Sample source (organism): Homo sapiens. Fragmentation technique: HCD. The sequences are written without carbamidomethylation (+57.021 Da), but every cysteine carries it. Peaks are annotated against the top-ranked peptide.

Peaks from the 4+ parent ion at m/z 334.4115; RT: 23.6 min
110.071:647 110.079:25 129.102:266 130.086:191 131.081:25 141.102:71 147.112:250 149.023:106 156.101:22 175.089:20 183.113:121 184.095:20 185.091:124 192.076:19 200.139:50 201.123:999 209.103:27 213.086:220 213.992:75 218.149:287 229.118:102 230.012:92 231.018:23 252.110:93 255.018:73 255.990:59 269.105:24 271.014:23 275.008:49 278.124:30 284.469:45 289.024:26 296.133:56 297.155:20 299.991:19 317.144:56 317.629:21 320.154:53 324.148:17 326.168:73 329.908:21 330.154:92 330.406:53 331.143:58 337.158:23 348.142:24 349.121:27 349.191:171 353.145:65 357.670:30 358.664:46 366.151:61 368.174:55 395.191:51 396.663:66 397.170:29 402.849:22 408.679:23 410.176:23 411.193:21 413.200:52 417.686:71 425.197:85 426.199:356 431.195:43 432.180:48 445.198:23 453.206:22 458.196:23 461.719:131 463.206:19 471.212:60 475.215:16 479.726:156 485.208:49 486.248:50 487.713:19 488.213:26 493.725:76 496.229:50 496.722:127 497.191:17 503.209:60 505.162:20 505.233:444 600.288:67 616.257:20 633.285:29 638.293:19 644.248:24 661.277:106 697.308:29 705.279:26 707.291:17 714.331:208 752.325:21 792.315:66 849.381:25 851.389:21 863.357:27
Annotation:
110.071 imm(H)
129.102 y1-18
130.086 y1-17
147.112 y1
185.091 a2
200.139 y2-18
201.123 y2-17
209.103 internal AH
213.086 b2
218.149 y2
229.118 internal DL
252.110 internal HN
269.105 internal HM
278.124 internal SAH-18
284.469 y7^3
296.133 internal SAH
326.168 b3
329.908 parent-18^4
330.154 parent-17^4
330.406 parent-17^4 13C
337.158 y9^3
349.191 y3
357.670 y6^2
366.151 internal HNN
368.174 b7^2
395.191 b4-18
410.176 internal SAHN
413.200 b4
417.686 y7-17^2
425.197 b8^2
426.199 y7^2
453.206 y8-17^2
461.719 y8^2
485.208 b9-17^2
486.248 y4
493.725 b9^2
496.229 y9-18^2
496.722 y9-17^2
497.191 internal NNHM
503.209 internal HNNH
505.233 y9^2
600.288 y5
697.308 y6-17
714.331 y6
849.381 b8
851.389 y7
Rank 1: PDLSAHNNHMAK - 0.99
Formula: C55H87N19O18S | Theoretical neutral mass: 1333.6197 Da | From protein: Creatine kinase B-type (CKB, P12277) | Residues: 21-32 | Precursor neutral mass: 1333.617 Da | Order taken from the database: P1-D2